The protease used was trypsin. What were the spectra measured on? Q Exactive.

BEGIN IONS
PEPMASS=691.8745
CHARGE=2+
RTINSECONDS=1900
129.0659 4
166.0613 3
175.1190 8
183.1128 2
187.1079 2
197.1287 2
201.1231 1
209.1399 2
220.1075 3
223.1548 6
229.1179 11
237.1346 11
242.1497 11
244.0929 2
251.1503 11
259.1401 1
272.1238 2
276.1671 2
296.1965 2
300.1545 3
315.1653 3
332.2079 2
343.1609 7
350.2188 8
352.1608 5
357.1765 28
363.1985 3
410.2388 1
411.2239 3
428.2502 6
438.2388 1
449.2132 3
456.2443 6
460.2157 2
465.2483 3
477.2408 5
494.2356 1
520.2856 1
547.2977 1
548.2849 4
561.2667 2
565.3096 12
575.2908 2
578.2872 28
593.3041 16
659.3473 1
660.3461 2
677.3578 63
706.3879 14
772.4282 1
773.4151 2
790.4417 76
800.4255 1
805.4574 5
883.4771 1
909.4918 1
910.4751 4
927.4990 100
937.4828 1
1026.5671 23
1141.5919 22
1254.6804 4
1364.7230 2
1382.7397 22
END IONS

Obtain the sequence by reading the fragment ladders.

The precursor at m/z 691.8745 with charge 2+ has a neutral mass of 1381.734 Da.

y ions in order from the C-terminus, measured from water plus a proton (19.018):
y1 175.1190: +156.1012 = R
y2 276.1671: +101.0481 = T
y3 363.1985: +87.0314 = S
y4 477.2408: +114.0423 = N
y5 578.2872: +101.0464 = T
y6 677.3578: +99.0706 = V
y7 790.4417: +113.0839 = L/I
y8 927.4990: +137.0573 = H
y9 1026.5671: +99.0681 = V
y10 1141.5919: +115.0248 = D
y11 1254.6804: +113.0885 = L/I
Interval from the last y ion to the full peptide (MH+): 128.06 = a gap that could be Q, or A + G

b series | from N-terminus | start H+ (1.007):
b ion 129.0659: +128.0586 = a gap that could be Q, or A + G
b ion 242.1497: +113.0838 = L/I
b ion 357.1765: +115.0268 = D
b ion 456.2443: +99.0678 = V
b ion 593.3041: +137.0598 = H
b ion 706.3879: +113.0838 = L/I
b ion 805.4574: +99.0695 = V

Combined: (128.0586 Da)LDVHLVTNSTR. These steps give only the mass of each gap. L is written for L/I.

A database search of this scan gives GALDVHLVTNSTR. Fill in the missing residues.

128.0586 Da is GA, whose residues add up to 128.059.
Whole peptide: calculated 1381.731 Da, measured 1381.734.

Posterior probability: 99%
Fragment assignments: b2 129.07, y1 175.12, int(VT-H2O) 183.11, int(VT) 201.12, int(VH-CO) 209.14, int(HL-CO) 223.15, int(LD) 229.12, int(VH) 237.13, b3 242.15, int(HL) 251.15, y2-NH3 259.14, y2 276.17, int(ALD) 300.15, int(VTN) 315.17, int(VHL) 350.22, int(DVH) 352.16, b4 357.18, y3 363.20, a5 428.25, b5-H2O 438.24, b5 456.24, y4-NH3 460.22, int(LDVH) 465.25, y4 477.24, y5-NH3 561.27, a6 565.31, b6-H2O 575.29, y5 578.29, b6 593.30, y6-H2O 659.35, y6 677.36, b7 706.39, y7-H2O 772.43, y7-NH3 773.42, y7 790.44, b8 805.46, y8-H2O 909.49, y8-NH3 910.48, y8 927.50, y9 1026.57, y10 1141.59, y11 1254.68, prec 1382.74